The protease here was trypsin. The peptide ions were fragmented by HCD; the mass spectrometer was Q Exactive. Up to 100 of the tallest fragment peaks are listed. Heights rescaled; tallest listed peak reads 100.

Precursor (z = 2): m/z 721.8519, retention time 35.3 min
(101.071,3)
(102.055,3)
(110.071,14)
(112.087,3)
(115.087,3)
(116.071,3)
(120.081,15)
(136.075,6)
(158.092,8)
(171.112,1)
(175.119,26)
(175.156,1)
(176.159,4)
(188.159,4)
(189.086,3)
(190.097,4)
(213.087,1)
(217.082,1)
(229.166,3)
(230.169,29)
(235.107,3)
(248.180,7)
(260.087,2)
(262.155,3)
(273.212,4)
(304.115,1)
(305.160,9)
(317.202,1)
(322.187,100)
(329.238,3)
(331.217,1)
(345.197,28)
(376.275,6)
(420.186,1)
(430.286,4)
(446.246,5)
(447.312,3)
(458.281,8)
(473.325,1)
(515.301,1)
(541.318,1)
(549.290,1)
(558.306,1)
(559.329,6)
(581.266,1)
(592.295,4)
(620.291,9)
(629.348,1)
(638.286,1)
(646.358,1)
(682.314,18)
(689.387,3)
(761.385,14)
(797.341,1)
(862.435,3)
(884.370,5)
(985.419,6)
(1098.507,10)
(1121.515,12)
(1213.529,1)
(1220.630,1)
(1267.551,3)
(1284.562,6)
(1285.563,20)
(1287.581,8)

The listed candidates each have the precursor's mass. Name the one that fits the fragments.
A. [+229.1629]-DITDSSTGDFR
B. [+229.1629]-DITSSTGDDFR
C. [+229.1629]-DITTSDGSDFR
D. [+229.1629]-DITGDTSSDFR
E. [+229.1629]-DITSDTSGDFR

Candidate E: [+229.1629]-DITSDTSGDFR.

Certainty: 99%
Ions assigned: 112.087 -> immonium R-NH3, 120.081 -> immonium F, 158.092 -> y(1)-NH3, 175.119 -> y(1), 189.086 -> int. TS, 217.082 -> int. DT, 230.169 -> tag ion, 260.087 -> int. SGD, 304.115 -> int. TSD, 305.160 -> y(2)-NH3, 317.202 -> a(1), 322.187 -> y(2), 345.197 -> b(1), 420.186 -> y(3)-NH3, 430.286 -> a(2), 458.281 -> b(2), 541.318 -> b(3)-H2O, 559.329 -> b(3), 581.266 -> y(5), 646.358 -> b(4), 682.314 -> y(6), 761.385 -> b(5), 797.341 -> y(7), 862.435 -> b(6), 884.370 -> y(8), 985.419 -> y(9), 1098.507 -> y(10), 1121.515 -> b(9)